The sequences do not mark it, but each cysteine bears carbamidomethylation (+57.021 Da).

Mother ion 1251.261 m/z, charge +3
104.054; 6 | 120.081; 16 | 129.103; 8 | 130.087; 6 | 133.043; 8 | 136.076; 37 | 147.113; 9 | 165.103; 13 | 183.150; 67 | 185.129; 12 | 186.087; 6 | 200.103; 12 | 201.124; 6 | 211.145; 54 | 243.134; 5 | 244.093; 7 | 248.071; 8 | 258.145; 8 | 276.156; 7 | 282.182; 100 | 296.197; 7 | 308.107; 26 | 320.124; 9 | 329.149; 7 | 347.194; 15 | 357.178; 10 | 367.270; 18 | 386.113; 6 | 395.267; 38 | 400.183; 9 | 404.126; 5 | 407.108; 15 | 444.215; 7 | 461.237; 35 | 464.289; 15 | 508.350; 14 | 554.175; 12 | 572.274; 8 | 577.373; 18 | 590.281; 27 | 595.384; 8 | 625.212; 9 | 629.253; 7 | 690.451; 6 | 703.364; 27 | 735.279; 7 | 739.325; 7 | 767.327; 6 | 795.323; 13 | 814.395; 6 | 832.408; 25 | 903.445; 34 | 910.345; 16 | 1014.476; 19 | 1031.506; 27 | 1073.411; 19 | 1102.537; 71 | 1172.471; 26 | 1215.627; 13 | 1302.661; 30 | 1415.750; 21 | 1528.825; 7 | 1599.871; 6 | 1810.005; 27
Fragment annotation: y1 +K (147.11), y2 +E (276.16), y3 +A (347.19), y4 +N (461.24), y5 +E (590.28), y6 +I (703.36), y7 +E (832.41), y8 +A (903.45), y9 +Q (1031.51), y10 +A (1102.54), y11 +I (1215.63), y12 +S (1302.66), y13 +L (1415.75), y14 +L (1528.83), y15 +A (1599.87), y17 +PI (1810.01), b2 +FC (308.11), b4 +MD (554.18), b5 +A (625.21), b7 +GL (795.32), b8 +D (910.35), b9 +Y (1073.41), b10 +V (1172.47), y1-18 (129.10), y1-17 (130.09), y2-18 (258.15), y4-17 (444.22), y5-18 (572.27), y7-18 (814.40), y9-17 (1014.48), a7 (767.33), PI-28 internal (183.15), IA internal (185.13), NA internal (186.09), AQ internal (200.10), LS internal (201.12), PI internal (211.15), EI internal (243.13), EN internal (244.09), SC internal (248.07), PIA internal (282.18), QAE internal (329.15), IEN internal (357.18), PIAL internal (395.27), AQAE internal (400.18), CMD internal (407.11), PIALL internal (508.35), PIALLS internal (595.38), imm M (104.05), imm F (120.08), imm C(cam) (133.04), imm Y (136.08)
Proposed peptide: FCMDAGLDYVSCSSYSVPIALLSIAQAEIENAEK
Probability correct: 0.99
Could also be: none in contention
Modified residues: only the fixed ones
Elemental formula: C163H255N39O56S3
Calculated monoisotopic mass: 3750.7467 Da
Cleavages seen: 23 of 33
Observed mass: 3750.761 Da
Stretches of unproven order: F1-C2, M3-D4, G6-L7, S11-V17, P18-I19

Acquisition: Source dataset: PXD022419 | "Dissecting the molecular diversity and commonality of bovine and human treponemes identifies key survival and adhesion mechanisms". Sample conditions: material: cell pellet. Cleavage enzyme: trypsin. These spectra were measured on Q Exactive.